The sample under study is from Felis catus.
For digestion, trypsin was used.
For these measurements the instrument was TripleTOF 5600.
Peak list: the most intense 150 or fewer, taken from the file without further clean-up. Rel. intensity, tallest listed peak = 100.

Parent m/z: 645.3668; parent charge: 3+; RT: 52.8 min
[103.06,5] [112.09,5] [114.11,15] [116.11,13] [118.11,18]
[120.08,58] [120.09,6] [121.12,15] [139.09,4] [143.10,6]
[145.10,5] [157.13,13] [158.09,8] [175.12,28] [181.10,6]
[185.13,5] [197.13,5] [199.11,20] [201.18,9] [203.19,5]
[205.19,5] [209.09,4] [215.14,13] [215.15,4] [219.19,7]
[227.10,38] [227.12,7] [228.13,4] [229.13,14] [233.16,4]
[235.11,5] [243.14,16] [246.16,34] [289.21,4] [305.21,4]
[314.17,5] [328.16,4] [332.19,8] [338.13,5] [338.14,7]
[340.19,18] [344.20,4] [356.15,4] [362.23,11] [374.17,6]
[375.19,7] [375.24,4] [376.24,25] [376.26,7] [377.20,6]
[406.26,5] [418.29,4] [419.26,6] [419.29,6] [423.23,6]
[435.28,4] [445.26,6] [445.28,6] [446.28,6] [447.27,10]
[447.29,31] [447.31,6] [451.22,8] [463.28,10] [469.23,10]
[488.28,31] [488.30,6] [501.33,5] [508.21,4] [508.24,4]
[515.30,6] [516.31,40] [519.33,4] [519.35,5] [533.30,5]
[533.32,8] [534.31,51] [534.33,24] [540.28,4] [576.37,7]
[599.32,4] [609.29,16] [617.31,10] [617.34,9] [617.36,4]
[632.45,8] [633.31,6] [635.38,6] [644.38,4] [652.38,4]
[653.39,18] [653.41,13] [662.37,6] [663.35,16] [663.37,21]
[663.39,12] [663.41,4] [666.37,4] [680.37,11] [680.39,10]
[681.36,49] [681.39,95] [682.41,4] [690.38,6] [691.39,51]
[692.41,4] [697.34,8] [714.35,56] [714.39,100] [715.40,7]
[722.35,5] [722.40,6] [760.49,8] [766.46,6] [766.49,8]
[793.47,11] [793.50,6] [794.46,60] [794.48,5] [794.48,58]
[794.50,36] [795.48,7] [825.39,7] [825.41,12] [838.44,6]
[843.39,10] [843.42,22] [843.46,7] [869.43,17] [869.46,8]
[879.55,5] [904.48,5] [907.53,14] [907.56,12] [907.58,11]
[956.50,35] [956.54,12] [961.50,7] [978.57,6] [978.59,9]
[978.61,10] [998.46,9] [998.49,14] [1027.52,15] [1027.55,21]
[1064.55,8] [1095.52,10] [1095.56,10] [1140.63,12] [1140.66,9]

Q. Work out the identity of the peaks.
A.
y1 175.12
y2 246.16
y3 375.19
y4 488.28
y5 617.34
y6 714.39
y7 843.42
y8 956.50
y9 1027.55
y10 1140.63
b1 376.24
b2 447.29
b3 534.31
b4 681.39
b5 794.48
b6 907.56
b7 978.59
y1-NH3 158.09
y2-NH3 229.13
y5-H2O 599.32
y6-NH3 697.34
y7-H2O 825.41
b3-H2O 516.31
b4-H2O 663.37
a2 419.29
internal EP-CO 199.11
internal EP-H2O 209.09
internal LE-CO 215.14
internal EP 227.10
internal SF 235.11
internal LE 243.14
internal LEP 340.19
internal FLLA 445.28
internal LEPE 469.23
immonium R-NH3 112.09
whole tag 305.21
reporter ion 114.11
reporter ion 116.11
reporter ion 118.11
reporter ion 121.12
b5+i 795.48

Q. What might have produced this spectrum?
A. (itraq8)-AASFLLALEPELEAR
Conf.: firm, 99%

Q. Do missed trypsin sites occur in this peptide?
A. There are none.

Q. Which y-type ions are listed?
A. y1, y2, y3, y4, y5, y6, y7, y8, y9 and y10.

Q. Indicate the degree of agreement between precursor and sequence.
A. Theory gives m/z 645.3682; the error is then -2.1 ppm.

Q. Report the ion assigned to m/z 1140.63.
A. Assignment for m/z 1140.63: y10, i.e. the last 10 residues (LALEPELEAR), charge 1+.